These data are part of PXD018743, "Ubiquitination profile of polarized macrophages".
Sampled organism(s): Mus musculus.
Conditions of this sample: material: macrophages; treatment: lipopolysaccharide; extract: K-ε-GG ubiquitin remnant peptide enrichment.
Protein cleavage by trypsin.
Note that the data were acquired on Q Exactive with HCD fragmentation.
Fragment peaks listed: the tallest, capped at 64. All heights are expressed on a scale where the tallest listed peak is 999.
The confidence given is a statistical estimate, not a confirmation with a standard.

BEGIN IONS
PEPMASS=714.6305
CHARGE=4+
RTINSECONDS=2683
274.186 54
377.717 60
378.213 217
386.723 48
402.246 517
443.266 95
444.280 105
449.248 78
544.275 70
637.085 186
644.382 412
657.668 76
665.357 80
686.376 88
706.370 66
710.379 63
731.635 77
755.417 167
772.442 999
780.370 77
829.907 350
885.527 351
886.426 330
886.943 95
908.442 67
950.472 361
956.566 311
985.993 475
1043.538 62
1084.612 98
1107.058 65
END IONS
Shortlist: {"TPLHVC(+57.02)AEK(+114.04)GHSQVLQAIQK(+114.04)GAVR": "low"}
Precursor neutral mass: 2854.493 Da
Peak assignments: 274.186 -> y2 | 378.213 -> y6-17^2 | 386.723 -> y6^2 | 402.246 -> y4 | 443.266 -> y7^2 | 449.248 -> b4 | 644.382 -> y5 | 657.668 -> b17^3 | 710.379 -> prec-17^4 | 755.417 -> y6-17 | 772.442 -> y6 | 780.370 -> b13^2 | 829.907 -> b14^2 | 885.527 -> y7 | 908.442 -> b8 | 950.472 -> b16^2 | 956.566 -> y8 | 985.993 -> b17^2 | 1084.612 -> y9